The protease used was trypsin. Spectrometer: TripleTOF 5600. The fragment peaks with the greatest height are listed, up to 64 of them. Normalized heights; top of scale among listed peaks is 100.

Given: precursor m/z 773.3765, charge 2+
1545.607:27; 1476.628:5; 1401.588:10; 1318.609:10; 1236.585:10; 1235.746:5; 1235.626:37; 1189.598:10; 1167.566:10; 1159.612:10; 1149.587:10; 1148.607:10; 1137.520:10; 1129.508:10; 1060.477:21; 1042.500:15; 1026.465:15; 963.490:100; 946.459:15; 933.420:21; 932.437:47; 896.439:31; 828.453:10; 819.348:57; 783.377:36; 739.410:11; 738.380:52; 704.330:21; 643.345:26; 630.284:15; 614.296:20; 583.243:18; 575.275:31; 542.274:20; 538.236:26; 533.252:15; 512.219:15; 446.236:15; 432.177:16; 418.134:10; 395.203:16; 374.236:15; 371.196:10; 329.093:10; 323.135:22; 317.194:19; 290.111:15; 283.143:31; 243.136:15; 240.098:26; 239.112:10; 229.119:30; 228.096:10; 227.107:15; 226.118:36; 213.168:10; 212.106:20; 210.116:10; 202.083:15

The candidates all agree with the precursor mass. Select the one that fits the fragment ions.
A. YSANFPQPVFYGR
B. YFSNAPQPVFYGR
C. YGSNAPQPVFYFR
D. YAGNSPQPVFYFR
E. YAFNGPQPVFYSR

YFSNAPQPVFYGR, labeled B.

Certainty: high
Assigned peaks: y3+ +YGR 395.203, y4+ +F 542.274, y6+ +PV 738.380, y8+ +PQ 963.490, y10+ +NA 1148.607, y11+ +S 1235.626, b4+ 512.219, b5+ +A 583.243, a2+ 283.143